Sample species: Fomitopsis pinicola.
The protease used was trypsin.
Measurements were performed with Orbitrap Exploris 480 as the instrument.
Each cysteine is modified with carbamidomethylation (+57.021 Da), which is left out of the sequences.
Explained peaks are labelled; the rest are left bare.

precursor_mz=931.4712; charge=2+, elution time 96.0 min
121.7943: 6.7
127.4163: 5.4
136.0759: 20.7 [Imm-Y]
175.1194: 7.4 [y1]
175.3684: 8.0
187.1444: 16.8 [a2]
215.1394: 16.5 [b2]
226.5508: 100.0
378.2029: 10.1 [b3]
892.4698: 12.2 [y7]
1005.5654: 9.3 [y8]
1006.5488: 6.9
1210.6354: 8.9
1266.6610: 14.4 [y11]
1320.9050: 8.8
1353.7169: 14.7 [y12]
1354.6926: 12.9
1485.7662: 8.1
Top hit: TLYMSGGFLTCPIVFR
Certainty: probable, 90%
Modified residues: only the fixed ones
Elemental formula: C86H132N20O22S2
Calculated mass: 1860.9266 Da
Precursor mass error: +0.6 ppm
Matched intensity: 42%
Bonds covered: 7 of 15
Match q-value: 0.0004
Measured neutral mass: 1860.928 Da
Stretches of unproven order: T1-L2, G6-F8, T10-F15